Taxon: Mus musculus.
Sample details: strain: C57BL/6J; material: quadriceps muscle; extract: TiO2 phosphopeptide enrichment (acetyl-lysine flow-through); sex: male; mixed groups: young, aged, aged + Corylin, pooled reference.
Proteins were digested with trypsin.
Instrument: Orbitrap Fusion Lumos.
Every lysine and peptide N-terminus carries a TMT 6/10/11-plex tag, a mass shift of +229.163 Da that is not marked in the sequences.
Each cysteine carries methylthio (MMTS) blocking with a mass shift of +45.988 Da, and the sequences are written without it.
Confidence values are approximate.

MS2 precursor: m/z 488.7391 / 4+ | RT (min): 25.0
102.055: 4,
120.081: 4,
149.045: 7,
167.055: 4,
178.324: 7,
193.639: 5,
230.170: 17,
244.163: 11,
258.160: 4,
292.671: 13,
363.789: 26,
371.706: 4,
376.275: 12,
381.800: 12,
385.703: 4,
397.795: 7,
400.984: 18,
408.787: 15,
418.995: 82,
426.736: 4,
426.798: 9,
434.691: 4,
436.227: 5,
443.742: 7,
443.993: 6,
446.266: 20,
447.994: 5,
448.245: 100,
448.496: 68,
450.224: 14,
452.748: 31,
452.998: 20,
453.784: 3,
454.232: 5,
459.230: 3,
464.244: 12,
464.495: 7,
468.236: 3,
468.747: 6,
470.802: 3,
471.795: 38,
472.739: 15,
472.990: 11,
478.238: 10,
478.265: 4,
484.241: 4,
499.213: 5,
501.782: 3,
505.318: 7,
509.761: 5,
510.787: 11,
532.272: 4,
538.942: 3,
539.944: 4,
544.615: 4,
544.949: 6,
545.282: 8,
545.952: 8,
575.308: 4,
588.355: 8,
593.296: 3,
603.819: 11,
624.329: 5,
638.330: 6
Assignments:
376.275,y1 +K
505.318,y2 +E
478.265,y5++ +FRM(ox)
193.639,b1++ +R
258.160,b2++ +E
434.691,b5++ +S(ph)GE
499.213,b6++ +E
588.355,y3-CH4SO
446.266,y5-CH4SO++
292.671,b3-H3PO4++
385.703,b5-H3PO4++
450.224,b6-H3PO4++
464.244,prec-H3PO4++++
472.739,prec-CH4SO++++
484.241,prec-H2O++++
102.055,immonium E
120.081,immonium F
230.170,cleaved tag
464.495,prec-H3PO4++++ iso1
472.990,prec-CH4SO++++ iso1
ID: RES(ph)GEEFRM(ox)EK [probable]
Monoisotopic mass: 1950.9276 Da
Share of listed intensity explained: 22%
Cleavages seen: 6 of 10
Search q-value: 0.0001
Protein's organism: Mus musculus
Measured neutral mass: 1950.927 Da
Order not fixed by the main ion series: S3-E5, F7-M9